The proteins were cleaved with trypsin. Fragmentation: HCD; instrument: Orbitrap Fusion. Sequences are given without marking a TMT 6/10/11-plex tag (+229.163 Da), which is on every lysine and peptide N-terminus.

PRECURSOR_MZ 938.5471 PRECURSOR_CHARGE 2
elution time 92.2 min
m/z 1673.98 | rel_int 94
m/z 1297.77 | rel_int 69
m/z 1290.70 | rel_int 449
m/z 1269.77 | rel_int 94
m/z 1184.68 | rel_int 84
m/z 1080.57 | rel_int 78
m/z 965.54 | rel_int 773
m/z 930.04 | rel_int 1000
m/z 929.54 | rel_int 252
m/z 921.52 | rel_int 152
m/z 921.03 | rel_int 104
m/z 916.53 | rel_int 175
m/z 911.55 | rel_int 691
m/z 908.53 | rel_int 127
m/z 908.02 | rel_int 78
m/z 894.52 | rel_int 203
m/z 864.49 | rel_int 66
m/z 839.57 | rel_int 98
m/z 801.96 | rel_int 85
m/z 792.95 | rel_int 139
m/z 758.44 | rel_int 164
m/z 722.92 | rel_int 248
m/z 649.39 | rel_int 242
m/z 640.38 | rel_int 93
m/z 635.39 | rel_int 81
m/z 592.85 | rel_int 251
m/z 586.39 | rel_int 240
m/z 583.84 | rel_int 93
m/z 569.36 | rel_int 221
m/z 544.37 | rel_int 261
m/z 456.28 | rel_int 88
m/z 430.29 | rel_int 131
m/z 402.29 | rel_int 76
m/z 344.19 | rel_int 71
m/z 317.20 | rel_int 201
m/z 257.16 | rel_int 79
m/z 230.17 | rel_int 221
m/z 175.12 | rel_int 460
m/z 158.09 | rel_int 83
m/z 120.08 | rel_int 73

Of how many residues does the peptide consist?
15 residues in total.

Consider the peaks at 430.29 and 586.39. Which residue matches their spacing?
The two peaks differ by 156.10; this matches arginine (R), residue mass 156.10.

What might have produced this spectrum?
SIRPLDTATIFASVR
ID confidence: 99%

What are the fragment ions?
y1 +R (175.12), y8 (864.49), y9 +T (965.54), y10 +D (1080.57), y12 +PL (1290.70), b1 +S (317.20), b2 +I (430.29), b3 +R (586.39), b6 +PLD (911.55), b9 +TAT (1184.68), b9^2 (592.85), b10 +I (1297.77), b10^2 (649.39), b11^2 +F (722.92), b12^2 +A (758.44), b13^2 +S (801.96), y1-NH3 (158.09), y2-NH3 (257.16), y3-NH3 (344.19), b3-NH3 (569.36), b6-NH3 (894.52), b9-H2O^2 (583.84), b10-H2O^2 (640.38), b13-H2O^2 (792.95), a2 (402.29), a10 (1269.77), prec-H2O^2 (929.54), prec-NH3^2 (930.04), Imm-F (120.08), tag ion (230.17)

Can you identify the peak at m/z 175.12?
m/z 175.12 is identified as y1, representing the last residue (R), charge 1+.